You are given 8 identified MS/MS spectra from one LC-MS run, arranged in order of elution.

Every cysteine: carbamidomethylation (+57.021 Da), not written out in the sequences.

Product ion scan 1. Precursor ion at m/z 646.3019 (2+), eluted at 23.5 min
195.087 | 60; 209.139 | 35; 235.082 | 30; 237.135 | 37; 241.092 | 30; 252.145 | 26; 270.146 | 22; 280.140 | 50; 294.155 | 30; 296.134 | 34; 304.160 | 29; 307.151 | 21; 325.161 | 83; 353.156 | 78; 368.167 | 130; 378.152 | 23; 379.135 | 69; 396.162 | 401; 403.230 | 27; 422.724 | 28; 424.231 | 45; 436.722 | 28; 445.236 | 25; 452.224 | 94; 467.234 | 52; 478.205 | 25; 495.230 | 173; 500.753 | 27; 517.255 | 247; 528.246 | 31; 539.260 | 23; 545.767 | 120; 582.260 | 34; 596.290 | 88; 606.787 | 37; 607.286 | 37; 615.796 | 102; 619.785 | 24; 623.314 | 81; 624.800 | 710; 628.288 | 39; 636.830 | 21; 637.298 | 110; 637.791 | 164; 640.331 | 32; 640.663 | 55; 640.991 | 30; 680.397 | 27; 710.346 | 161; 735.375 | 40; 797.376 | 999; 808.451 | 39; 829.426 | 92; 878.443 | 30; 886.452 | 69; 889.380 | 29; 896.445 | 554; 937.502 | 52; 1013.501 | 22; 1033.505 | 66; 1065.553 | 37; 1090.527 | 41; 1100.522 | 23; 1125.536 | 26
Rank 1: [+43.0058]-GTGHVSSGYVER
Chance of being right: 99%
Explained intensity: 63%
Organism: Homo sapiens
Peak labels:
m/z 304.16: y_2
m/z 403.23: y_3
m/z 623.31: y_5
m/z 710.35: y_6
m/z 797.38: y_7
m/z 896.45: y_8
m/z 1033.51: y_9
m/z 517.26: y_9 2+
m/z 1090.53: y_10
m/z 545.77: y_10 2+
m/z 596.29: y_11 2+
m/z 396.16: b_4
m/z 495.23: b_5
m/z 582.26: b_6
m/z 889.38: b_9
m/z 878.44: y_8-H2O
m/z 241.09: b_3-H2O
m/z 378.15: b_4-H2O
m/z 368.17: a_4
m/z 467.23: a_5
m/z 637.30: precursor-H2O 2+
m/z 637.79: precursor-NH3 2+
m/z 195.09: internal GH
m/z 209.14: internal HV-CO
m/z 237.14: internal HV
m/z 294.16: internal GHV
m/z 296.13: internal TGH

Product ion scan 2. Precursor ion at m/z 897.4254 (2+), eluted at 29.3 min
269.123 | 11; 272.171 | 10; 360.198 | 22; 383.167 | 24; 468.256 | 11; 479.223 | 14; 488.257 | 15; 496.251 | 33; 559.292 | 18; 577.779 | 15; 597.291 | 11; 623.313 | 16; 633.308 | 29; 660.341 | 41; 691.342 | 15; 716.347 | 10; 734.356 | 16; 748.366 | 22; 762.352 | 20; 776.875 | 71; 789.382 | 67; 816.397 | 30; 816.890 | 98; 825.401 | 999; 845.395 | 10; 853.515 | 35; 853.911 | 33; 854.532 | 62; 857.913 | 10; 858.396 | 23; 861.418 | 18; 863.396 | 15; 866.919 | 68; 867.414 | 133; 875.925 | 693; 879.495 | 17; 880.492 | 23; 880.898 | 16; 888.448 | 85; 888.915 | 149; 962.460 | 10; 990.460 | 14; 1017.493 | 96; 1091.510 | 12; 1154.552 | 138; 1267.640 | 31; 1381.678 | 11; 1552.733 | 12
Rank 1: [+43.0058]-TPGNNLHEVETAQGQR
Chance of being right: 99%
Explained intensity: 61%
Organism: Homo sapiens
Peak labels:
m/z 360.20: y_3
m/z 488.26: y_4
m/z 559.29: y_5
m/z 660.34: y_6
m/z 789.38: y_7
m/z 888.45: y_8
m/z 1017.49: y_9
m/z 1154.55: y_10
m/z 577.78: y_10 2+
m/z 1267.64: y_11
m/z 1381.68: y_12
m/z 691.34: y_12 2+
m/z 748.37: y_13 2+
m/z 1552.73: y_14
m/z 776.88: y_14 2+
m/z 825.40: y_15 2+
m/z 816.40: y_15-H2O 2+
m/z 816.89: y_15-NH3 2+
m/z 888.92: precursor-NH3 2+
m/z 269.12: internal PGN
m/z 383.17: internal PGNN
m/z 496.25: internal PGNNL
m/z 633.31: internal PGNNLH

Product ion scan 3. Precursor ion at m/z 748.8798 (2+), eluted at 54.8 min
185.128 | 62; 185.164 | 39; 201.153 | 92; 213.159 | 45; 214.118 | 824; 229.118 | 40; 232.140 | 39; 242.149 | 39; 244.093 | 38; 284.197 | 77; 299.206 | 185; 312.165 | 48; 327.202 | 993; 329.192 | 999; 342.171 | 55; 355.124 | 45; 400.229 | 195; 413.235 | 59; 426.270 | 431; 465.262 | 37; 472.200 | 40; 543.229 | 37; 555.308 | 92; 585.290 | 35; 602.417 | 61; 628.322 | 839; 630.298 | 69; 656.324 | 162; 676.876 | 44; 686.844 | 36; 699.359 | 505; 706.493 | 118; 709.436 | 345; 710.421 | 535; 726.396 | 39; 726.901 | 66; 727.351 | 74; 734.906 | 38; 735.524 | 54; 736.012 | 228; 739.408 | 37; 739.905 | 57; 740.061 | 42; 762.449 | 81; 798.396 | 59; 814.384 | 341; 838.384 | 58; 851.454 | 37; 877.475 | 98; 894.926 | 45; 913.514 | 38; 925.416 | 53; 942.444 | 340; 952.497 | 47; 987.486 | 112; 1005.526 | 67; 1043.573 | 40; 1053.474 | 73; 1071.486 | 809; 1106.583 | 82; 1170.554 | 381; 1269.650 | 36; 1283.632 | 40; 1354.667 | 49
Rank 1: [+43.0058]-VALVEQDAPMAPGR
Chance of being right: 99%
Explained intensity: 71%
Organism: Homo sapiens
Peak labels:
m/z 232.14: y_2
m/z 329.19: y_3
m/z 400.23: y_4
m/z 628.32: y_6
m/z 699.36: y_7
m/z 814.38: y_8
m/z 942.44: y_9
m/z 1071.49: y_10
m/z 1170.55: y_11
m/z 1283.63: y_12
m/z 1354.67: y_13
m/z 214.12: b_2
m/z 327.20: b_3
m/z 426.27: b_4
m/z 555.31: b_5
m/z 798.40: b_7
m/z 312.17: y_3-NH3
m/z 925.42: y_9-NH3
m/z 1053.47: y_10-H2O
m/z 299.21: a_3
m/z 185.13: internal AL
m/z 185.16: internal LV-CO
m/z 213.16: internal LV
m/z 229.12: internal VE
m/z 244.09: internal QD
m/z 284.20: internal ALV
m/z 472.20: internal VEQD

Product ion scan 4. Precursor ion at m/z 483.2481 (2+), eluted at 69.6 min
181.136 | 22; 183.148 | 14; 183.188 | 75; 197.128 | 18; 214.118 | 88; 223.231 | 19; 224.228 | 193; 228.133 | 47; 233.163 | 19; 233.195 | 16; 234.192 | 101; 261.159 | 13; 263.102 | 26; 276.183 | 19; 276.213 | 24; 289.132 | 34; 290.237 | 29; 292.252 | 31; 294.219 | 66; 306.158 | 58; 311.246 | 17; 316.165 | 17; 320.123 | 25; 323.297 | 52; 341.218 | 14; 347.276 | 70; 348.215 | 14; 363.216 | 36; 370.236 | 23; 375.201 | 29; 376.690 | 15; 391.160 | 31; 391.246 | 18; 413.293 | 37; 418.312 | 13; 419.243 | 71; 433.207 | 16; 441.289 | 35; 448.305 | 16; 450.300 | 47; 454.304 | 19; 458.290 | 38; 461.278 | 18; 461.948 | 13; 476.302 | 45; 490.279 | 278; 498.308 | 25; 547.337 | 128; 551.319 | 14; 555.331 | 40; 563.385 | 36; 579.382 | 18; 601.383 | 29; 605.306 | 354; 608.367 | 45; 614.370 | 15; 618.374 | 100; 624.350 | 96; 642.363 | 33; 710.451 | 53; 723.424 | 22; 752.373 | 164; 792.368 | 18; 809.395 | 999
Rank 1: [+43.0058]-IGFDAIMR
Chance of being right: 99%
Explained intensity: 53%
Organism: Homo sapiens
Peak labels:
m/z 306.16: y_2
m/z 419.24: y_3
m/z 490.28: y_4
m/z 605.31: y_5
m/z 752.37: y_6
m/z 376.69: y_6 2+
m/z 809.40: y_7
m/z 214.12: b_2
m/z 289.13: y_2-NH3
m/z 792.37: y_7-NH3
m/z 263.10: internal FD
m/z 316.17: internal AIM
m/z 320.12: internal GFD
m/z 391.16: internal GFDA

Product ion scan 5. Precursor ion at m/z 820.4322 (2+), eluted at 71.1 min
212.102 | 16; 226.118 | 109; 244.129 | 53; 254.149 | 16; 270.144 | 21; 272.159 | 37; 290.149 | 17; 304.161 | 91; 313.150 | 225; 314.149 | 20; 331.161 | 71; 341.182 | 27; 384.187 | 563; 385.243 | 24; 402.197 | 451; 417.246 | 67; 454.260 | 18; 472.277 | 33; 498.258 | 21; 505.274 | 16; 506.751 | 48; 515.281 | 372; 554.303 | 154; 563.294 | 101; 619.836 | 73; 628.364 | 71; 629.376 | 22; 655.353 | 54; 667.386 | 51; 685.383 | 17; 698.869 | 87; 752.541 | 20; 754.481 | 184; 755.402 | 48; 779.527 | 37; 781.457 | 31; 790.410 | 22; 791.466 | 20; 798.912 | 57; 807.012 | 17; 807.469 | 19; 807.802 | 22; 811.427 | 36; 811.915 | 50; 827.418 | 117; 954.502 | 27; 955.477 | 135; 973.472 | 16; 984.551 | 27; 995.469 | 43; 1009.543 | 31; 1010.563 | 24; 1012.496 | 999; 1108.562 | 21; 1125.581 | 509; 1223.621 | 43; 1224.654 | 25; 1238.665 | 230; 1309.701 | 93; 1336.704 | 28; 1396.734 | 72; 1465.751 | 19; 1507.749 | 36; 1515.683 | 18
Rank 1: [+43.0058]-SLSALIGQCIHIER
Chance of being right: 99%
Explained intensity: 85%
Organism: Homo sapiens
Peak labels:
m/z 304.16: y_2
m/z 417.25: y_3
m/z 554.30: y_4
m/z 667.39: y_5
m/z 827.42: y_6
m/z 955.48: y_7
m/z 1012.50: y_8
m/z 506.75: y_8 2+
m/z 1125.58: y_9
m/z 563.29: y_9 2+
m/z 1238.67: y_10
m/z 619.84: y_10 2+
m/z 1309.70: y_11
m/z 655.35: y_11 2+
m/z 1396.73: y_12
m/z 698.87: y_12 2+
m/z 244.13: b_2
m/z 331.16: b_3
m/z 402.20: b_4
m/z 515.28: b_5
m/z 628.36: b_6
m/z 685.38: b_7
m/z 973.47: b_9
m/z 1223.62: b_11
m/z 1336.70: b_12
m/z 1465.75: b_13
m/z 995.47: y_8-NH3
m/z 1108.56: y_9-NH3
m/z 226.12: b_2-H2O
m/z 313.15: b_3-H2O
m/z 384.19: b_4-H2O
m/z 811.43: precursor-H2O 2+
m/z 811.92: precursor-NH3 2+
m/z 254.15: internal LSA-H2O
m/z 272.16: internal LSA
m/z 385.24: internal LSAL

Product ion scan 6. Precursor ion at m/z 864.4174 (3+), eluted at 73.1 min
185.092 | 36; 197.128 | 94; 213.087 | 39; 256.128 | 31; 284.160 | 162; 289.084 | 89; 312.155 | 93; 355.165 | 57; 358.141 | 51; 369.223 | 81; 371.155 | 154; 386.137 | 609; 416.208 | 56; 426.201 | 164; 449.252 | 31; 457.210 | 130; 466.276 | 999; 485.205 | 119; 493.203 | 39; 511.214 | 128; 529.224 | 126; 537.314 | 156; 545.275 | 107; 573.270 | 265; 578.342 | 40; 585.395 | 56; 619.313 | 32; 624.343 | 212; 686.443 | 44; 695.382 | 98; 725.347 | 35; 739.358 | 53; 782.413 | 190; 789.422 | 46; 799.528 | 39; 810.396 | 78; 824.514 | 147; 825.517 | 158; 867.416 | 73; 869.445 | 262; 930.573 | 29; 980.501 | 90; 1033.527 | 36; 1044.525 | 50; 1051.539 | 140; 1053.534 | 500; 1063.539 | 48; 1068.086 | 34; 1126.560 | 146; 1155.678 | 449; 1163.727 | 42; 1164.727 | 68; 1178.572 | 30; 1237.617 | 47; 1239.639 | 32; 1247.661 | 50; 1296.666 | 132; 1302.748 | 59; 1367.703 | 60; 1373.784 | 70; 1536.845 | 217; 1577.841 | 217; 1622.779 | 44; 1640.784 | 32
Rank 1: [+43.0058]-MDPVPGTDSAPLAGLAWSSASAPPPR
Chance of being right: 90%
Explained intensity: 47%
Organism: Homo sapiens
Peak labels:
m/z 369.22: y_3
m/z 466.28: y_4
m/z 537.31: y_5
m/z 624.34: y_6
m/z 695.38: y_7
m/z 782.41: y_8
m/z 869.45: y_9
m/z 1126.56: y_11
m/z 1239.64: y_12
m/z 1296.67: y_13
m/z 1367.70: y_14
m/z 1577.84: y_16
m/z 789.42: y_16 2+
m/z 1053.53: y_22 2+
m/z 449.25: y_4-NH3
m/z 1044.53: y_22-H2O 2+
m/z 185.09: internal DP-CO
m/z 197.13: internal PV
m/z 213.09: internal DP
m/z 256.13: internal PGT
m/z 312.16: internal DPV
m/z 371.16: internal PGTD
m/z 529.22: internal PGTDSA

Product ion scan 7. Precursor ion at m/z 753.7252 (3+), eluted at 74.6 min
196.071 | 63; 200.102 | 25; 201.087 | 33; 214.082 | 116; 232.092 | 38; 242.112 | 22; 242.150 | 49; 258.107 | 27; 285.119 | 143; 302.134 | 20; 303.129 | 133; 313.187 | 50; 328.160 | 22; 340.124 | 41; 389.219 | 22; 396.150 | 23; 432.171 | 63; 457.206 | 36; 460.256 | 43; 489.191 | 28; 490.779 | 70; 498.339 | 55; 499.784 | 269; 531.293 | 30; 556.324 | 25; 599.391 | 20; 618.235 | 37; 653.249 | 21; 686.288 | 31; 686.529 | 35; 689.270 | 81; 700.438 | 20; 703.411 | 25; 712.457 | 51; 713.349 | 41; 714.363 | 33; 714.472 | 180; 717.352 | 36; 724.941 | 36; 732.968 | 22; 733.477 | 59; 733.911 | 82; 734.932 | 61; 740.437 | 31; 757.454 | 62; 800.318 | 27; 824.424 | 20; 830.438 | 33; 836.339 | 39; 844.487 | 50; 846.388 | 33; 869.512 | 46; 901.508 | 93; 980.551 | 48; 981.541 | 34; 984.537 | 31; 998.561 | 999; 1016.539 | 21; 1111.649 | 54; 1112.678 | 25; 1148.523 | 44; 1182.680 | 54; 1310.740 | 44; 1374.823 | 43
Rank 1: [+43.0058]-STAEGEAFIQALPGSGTTPLLR
Chance of being right: 99%
Explained intensity: 71%
Organism: Homo sapiens
Peak labels:
m/z 498.34: y_4
m/z 599.39: y_5
m/z 700.44: y_6
m/z 757.45: y_7
m/z 844.49: y_8
m/z 901.51: y_9
m/z 998.56: y_10
m/z 499.78: y_10 2+
m/z 1111.65: y_11
m/z 556.32: y_11 2+
m/z 1182.68: y_12
m/z 1310.74: y_13
m/z 232.09: b_2
m/z 303.13: b_3
m/z 432.17: b_4
m/z 489.19: b_5
m/z 618.24: b_6
m/z 689.27: b_7
m/z 836.34: b_8
m/z 1148.52: b_11
m/z 980.55: y_10-H2O
m/z 981.54: y_10-NH3
m/z 490.78: y_10-H2O 2+
m/z 703.41: y_14-H2O 2+
m/z 214.08: b_2-H2O
m/z 285.12: b_3-H2O
m/z 200.10: internal QA
m/z 201.09: internal AE
m/z 242.11: internal PGS
m/z 242.15: internal IQ
m/z 258.11: internal AEG
m/z 302.13: internal TAE
m/z 313.19: internal IQA
m/z 389.22: internal FIQ
m/z 460.26: internal AFIQ

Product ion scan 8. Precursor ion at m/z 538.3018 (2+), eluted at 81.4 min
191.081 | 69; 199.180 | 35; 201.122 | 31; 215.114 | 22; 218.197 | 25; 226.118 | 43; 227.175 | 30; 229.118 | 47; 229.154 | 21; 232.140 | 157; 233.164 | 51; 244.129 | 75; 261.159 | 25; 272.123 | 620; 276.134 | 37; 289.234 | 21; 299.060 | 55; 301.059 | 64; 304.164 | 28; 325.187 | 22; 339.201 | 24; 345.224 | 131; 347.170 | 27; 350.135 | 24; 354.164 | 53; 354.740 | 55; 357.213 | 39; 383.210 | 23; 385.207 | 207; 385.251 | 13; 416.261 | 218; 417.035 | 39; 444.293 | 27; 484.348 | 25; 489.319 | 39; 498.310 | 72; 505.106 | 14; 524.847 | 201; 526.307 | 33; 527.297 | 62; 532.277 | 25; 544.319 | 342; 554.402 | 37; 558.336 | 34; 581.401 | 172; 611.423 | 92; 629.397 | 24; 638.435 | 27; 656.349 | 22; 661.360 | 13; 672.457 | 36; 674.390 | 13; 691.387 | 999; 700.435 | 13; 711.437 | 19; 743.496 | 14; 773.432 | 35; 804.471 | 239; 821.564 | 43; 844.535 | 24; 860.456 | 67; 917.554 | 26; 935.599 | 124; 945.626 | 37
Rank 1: [+43.0058]-DLLFQALGR
Chance of being right: 90%
Explained intensity: 64%
Organism: Homo sapiens
Peak labels:
m/z 232.14: y_2
m/z 345.22: y_3
m/z 416.26: y_4
m/z 544.32: y_5
m/z 691.39: y_6
m/z 804.47: y_7
m/z 917.55: y_8
m/z 272.12: b_2
m/z 385.21: b_3
m/z 532.28: b_4
m/z 215.11: y_2-NH3
m/z 527.30: y_5-NH3
m/z 244.13: a_2
m/z 357.21: a_3
m/z 199.18: internal LL-CO
m/z 227.18: internal LL
m/z 233.16: internal LF-CO
m/z 261.16: internal LF
m/z 276.13: internal FQ
m/z 347.17: internal FQA

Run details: The biological source of the sample is Homo sapiens. Sample details: strain: BT-474; material: cultured breast cancer cells; extract: full proteome, hydrophilic strong anion exchange fractionation; fraction: 7. Digestion: trypsin. Method used for fragmentation: HCD.